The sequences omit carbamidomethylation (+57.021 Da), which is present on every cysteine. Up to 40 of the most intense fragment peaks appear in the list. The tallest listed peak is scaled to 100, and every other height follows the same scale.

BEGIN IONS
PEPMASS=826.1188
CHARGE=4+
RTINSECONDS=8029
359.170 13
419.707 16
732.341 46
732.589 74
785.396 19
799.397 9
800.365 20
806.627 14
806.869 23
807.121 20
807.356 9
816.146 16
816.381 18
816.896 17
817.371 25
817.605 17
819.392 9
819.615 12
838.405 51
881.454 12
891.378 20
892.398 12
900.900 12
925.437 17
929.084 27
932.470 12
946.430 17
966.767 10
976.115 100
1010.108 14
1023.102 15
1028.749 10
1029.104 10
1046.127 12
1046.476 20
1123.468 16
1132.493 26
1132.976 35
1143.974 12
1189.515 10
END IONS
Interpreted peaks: y8(2+) (419.707), b14(2+) (807.356), y8 (838.405), y9 (925.437), b19-18(2+) (1123.468)
Candidate sequences:
1. HGES[Formyl]AWNLENRFSGWYDADLSPAGHEEAK [20%]
2. HGESAWNLENRFS[Formyl]GWYDADLSPAGHEEAK [15%]
3. something else [65%]
The doubt is over which residue is modified.

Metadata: Organism(s): Mus musculus. Sample conditions: run type: fraction series; strain: C57BL/6; material: hippocampus; extract: synaptosome fraction; treatment: DSSO cross-linking; fraction: SCX fraction 17. Proteolysis was carried out with trypsin. Run on LTQ Orbitrap Elite, fragmented with CID.